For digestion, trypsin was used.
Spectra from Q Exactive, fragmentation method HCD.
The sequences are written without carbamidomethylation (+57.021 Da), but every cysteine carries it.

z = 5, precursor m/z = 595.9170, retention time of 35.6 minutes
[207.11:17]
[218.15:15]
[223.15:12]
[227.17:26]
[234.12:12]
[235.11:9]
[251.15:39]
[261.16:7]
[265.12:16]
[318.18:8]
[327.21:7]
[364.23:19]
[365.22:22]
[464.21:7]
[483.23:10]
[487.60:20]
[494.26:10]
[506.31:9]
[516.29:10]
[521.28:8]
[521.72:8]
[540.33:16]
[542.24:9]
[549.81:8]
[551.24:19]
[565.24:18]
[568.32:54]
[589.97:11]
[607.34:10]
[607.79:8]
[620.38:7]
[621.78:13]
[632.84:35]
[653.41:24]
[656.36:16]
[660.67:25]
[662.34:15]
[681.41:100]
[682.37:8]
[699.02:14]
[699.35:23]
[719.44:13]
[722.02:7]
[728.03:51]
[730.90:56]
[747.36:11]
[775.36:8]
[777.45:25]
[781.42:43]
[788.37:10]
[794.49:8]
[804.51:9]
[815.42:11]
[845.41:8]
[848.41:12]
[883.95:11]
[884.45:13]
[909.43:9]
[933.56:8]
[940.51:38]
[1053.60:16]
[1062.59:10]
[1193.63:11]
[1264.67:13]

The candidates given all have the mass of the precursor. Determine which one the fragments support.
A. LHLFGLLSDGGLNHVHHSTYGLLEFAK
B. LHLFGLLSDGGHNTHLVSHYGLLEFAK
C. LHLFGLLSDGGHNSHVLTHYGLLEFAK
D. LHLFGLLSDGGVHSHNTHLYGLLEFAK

The answer is D. Ion types: b and y; matched: 15 for A, 14 for B, 14 for C and 17 for D.

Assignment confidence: near certain
Peak identities:
218.15,y2+
365.22,y3+
494.26,y4+
607.34,y5+
777.45,y7+
940.51,y8+
1053.60,y9+
815.42,y14++
883.95,y15++
660.67,y18+++
699.02,y19+++
728.03,y20+++
251.15,b2+
364.23,b3+
568.32,b5+
681.41,b6+
794.49,b7+
884.45,b17-H2O++
223.15,a2+
540.33,a5+
653.41,a6+
227.17,LL internal
318.18,LFG internal
699.35,y19+++ iso1